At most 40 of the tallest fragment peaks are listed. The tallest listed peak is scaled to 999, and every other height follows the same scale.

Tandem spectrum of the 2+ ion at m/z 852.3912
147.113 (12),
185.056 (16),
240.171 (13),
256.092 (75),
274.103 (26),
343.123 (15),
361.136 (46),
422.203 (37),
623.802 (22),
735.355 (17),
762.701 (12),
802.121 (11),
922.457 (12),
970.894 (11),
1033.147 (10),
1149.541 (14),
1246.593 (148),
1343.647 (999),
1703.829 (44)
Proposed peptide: DSASPPEQLELDGW[+31.9898]K (low)
Fragment ions:
147.113	y1
185.056	b2-H2O
256.092	b3-H2O
274.103	b3
343.123	b4-H2O
361.136	b4
422.203	y3
623.802	y10++
1149.541	y9
1246.593	y10
1343.647	y11

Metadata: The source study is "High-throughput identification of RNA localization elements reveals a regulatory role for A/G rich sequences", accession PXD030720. The sample analysed here came from Mus musculus. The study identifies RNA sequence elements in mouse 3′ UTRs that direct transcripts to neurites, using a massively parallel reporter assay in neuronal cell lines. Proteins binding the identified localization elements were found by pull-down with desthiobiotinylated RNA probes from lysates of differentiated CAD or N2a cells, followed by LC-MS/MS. Desthiobiotinylated in vitro transcribed RNA probes on streptavidin beads incubated with differentiated CAD or N2a cell lysate; eluates TCA-precipitated, microwave-assisted trypsin digestion; nanoAcquity UPLC with Q Exactive, HCD; MaxQuant label-free. Experimental condition: material: RNA pull-down eluate from differentiated neuronal cell lysate; extract: desthiobiotinylated RNA affinity purification. Cleaved with trypsin. Measurements were performed with Q Exactive HF as the instrument. Processing: isotope clusters collapsed and converted to charge 1; other peaks left as measured.